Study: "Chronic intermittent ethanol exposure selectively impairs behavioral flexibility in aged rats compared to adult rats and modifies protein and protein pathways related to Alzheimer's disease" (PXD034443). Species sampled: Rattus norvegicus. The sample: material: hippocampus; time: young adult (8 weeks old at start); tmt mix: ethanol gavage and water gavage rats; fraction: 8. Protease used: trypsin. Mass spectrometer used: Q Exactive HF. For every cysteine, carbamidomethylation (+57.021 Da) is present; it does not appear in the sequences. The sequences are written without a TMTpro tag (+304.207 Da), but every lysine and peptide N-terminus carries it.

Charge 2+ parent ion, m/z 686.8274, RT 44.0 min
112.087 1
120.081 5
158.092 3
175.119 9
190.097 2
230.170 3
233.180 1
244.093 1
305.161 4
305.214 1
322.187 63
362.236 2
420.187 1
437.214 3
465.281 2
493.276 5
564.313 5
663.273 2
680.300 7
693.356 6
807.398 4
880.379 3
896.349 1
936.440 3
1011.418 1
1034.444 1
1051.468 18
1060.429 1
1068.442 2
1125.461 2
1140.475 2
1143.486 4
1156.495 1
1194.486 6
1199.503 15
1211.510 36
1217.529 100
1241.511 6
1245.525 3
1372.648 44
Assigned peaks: 112.087: immonium R-NH3, 120.081: immonium F, 158.092: y1-NH3, 175.119: y1, 305.161: y2-NH3, 305.214: whole tag, 322.187: y2, 362.236: b1, 420.187: y3-NH3, 437.214: y3, 465.281: a2, 493.276: b2, 564.313: b3, 663.273: y5-NH3, 680.300: y5, 693.356: b4, 807.398: b5, 880.379: y7, 936.440: b6, 1011.418: y8, 1034.444: b7-NH3, 1051.468: b7, 1372.648: p
Top candidate: GMAENEDFR (prob. 99%)
Molecular formula: C51[13C]7H90N14[15N]2O20S
Monoisotopic mass: 1371.6414 Da
Error: -0.8 ppm
Matched intensity: 51%
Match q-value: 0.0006
Protein's organism: Rattus norvegicus
Termini: one end was not made by the enzyme